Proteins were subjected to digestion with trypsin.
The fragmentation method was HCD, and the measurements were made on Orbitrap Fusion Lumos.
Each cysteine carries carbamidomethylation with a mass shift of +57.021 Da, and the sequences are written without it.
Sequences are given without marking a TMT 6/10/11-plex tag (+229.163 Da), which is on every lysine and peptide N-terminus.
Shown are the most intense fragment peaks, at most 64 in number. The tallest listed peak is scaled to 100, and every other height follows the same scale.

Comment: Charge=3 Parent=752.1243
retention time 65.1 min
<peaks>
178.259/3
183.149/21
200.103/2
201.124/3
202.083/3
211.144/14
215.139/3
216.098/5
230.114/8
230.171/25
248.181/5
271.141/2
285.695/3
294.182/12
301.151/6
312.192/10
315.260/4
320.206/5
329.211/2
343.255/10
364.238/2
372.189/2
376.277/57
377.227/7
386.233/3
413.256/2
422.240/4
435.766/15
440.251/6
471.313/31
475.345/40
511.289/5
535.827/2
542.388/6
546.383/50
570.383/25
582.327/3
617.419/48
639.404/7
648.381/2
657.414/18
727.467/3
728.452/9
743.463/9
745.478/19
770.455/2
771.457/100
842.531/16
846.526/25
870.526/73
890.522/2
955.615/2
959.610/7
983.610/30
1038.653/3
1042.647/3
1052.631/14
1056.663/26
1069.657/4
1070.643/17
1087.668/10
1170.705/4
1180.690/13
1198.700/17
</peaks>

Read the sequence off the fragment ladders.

Charge 3+ and m/z 752.1243 put the neutral mass of the precursor at 2253.351 Da.

y ladder (C-terminus first), start = water + proton (19.018):
y1 376.277: +357.259 = K(+229.16)
y2 475.345: +99.068 = V
y3 546.383: +71.038 = A
y4 617.419: +71.036 = A
y5 745.478: +128.059 = Q
y6 846.526: +101.048 = T
y7 959.610: +113.084 = L/I
y8 1056.663: +97.053 = P
The last y ion falls 1197.70 short of MH+, which corresponds to an open gap

b series read N-terminus first; origin at a proton (1.007):
b1 343.255: +342.248 = L/I with the terminal +229.16
b2 471.313: +128.058 = Q
b3 570.383: +99.070 = V
b4 657.414: +87.031 = S
b5 771.457: +114.043 = N
b6 870.526: +99.069 = V
b7 983.610: +113.084 = L/I
b8 1070.643: +87.033 = S
b9 1198.700: +128.057 = Q

Calculated mass 2253.346 Da; matched peptide LQVSNVLSQPLTQAAVK. The mass differences alone cannot distinguish L from I.

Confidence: high, 99%
Annotation:
  183.149 internal PL-CO
  200.103 internal QA
  201.124 internal LS
  202.083 internal SN
  211.144 internal PL
  215.139 internal LT
  216.098 internal SQ
  230.114 internal TQ
  230.171 cleaved tag
  271.141 internal QAA
  294.182 internal PLT-H2O
  301.151 internal VSN
  312.192 internal PLT
  315.260 a1
  343.255 b1
  372.189 internal TQAA
  376.277 y1
  440.251 internal QPLT
  471.313 b2
  475.345 y2
  511.289 internal PLTQA
  542.388 a3
  546.383 y3
  570.383 b3
  582.327 internal PLTQAA
  617.419 y4
  639.404 b4-H2O
  657.414 b4
  728.452 y5-NH3
  743.463 a5
  745.478 y5
  771.457 b5
  842.531 a6
  846.526 y6
  870.526 b6
  955.615 a7
  959.610 y7
  983.610 b7
  1038.653 y8-H2O
  1042.647 a8
  1052.631 b8-H2O
  1056.663 y8
  1070.643 b8
  1170.705 a9
  1180.690 b9-H2O
  1198.700 b9